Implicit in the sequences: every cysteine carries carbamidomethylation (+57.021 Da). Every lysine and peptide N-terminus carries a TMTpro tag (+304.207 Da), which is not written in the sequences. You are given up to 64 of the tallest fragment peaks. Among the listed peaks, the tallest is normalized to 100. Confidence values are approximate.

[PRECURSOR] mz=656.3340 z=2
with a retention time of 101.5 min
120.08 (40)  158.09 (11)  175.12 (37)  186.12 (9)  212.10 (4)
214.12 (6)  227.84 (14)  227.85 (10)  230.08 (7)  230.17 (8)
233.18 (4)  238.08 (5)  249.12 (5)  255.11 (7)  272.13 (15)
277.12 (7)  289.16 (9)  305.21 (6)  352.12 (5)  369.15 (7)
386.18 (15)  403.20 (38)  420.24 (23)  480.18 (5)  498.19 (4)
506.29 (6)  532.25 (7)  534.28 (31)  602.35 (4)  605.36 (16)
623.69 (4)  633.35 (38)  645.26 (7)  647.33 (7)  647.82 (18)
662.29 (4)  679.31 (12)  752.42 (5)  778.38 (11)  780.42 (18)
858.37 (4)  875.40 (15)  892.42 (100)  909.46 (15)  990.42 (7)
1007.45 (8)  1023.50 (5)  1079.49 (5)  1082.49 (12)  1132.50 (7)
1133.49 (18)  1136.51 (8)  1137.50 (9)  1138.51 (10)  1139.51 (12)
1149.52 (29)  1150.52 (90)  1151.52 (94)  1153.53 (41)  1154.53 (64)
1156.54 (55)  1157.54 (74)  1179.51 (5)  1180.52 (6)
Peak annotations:
* 175.12 = y1
* 289.16 = y2
* 403.20 = y3
* 532.25 = y4
* 679.31 = y5
* 778.38 = y6
* 892.42 = y7
* 420.24 = b1
* 534.28 = b2
* 633.35 = b3
* 780.42 = b4
* 909.46 = b5
* 1023.50 = b6
* 158.09 = y1-NH3
* 272.13 = y2-NH3
* 386.18 = y3-NH3
* 662.29 = y5-NH3
* 875.40 = y7-NH3
* 506.29 = a2
* 605.36 = a3
* 752.42 = a4
* 647.33 = parent-H2O 2+
* 647.82 = parent-NH3 2+
* 186.12 = internal-NV-CO
* 214.12 = internal-NV
* 249.12 = internal-FE-CO
* 277.12 = internal-FE
* 120.08 = imm(F)
* 305.21 = intact tag
Proposed peptides:
  DNVFENNR (99%)
Modifications: only the fixed ones | Monoisotopic mass: 1310.6540 Da | Share of listed intensity explained: 45% | Cleavages seen: 7 of 7 | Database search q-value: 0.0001 | Precursor neutral mass: 1310.653 Da | Residues the ladder does not order: none

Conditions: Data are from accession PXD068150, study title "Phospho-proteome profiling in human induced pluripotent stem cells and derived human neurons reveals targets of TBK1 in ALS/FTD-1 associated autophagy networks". Species: Homo sapiens. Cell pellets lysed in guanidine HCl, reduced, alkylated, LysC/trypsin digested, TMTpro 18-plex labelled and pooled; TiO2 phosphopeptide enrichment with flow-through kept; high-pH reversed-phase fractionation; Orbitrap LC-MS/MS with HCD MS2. The sample: method: TMTpro 18-plex, Orbitrap HCD MS2. The protease here was trypsin. Fragmentation was carried out by HCD.